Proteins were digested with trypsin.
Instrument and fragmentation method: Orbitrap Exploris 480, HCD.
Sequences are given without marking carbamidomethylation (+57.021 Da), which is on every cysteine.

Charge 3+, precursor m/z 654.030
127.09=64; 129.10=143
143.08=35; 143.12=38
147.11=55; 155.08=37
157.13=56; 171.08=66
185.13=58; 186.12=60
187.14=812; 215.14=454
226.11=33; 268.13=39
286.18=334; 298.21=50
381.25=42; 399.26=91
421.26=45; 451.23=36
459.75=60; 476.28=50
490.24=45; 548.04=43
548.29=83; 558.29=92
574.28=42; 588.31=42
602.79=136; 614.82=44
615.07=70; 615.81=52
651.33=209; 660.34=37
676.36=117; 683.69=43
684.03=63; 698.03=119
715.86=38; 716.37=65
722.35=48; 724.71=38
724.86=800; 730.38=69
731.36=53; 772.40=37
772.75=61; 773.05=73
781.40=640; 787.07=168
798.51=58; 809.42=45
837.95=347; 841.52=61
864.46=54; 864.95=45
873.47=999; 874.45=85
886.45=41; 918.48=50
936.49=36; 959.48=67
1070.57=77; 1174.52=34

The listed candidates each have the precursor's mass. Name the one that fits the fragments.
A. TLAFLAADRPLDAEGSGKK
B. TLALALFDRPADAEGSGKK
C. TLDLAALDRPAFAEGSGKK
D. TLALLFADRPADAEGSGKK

D, which is TLALLFADRPADAEGSGKK. Totals of matched b and y ions: 7 for A, 12 for B, 5 for C and 14 for D.

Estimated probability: 90%
Interpreted peaks: y1 +K (147.11), y5 (476.28), y7 +AE (676.36), y10 +PAD (959.48), y11^2+ +R (558.29), y12^2+ +D (615.81), y13^2+ +A (651.33), y14^2+ +F (724.86), y15^2+ +L (781.40), y16^2+ +L (837.95), y17^2+ +A (873.47), b2 +TL (215.14), b3 +A (286.18), b4 +L (399.26), y1-H2O (129.10), y14-H2O^2+ (715.86), y15-H2O^2+ (772.40), y17-H2O^2+ (864.46), y17-NH3^2+ (864.95), b4-H2O (381.25), a2 (187.14), LA-CO internal (157.13), LA internal (185.13), GK internal (186.12), LAL internal (298.21)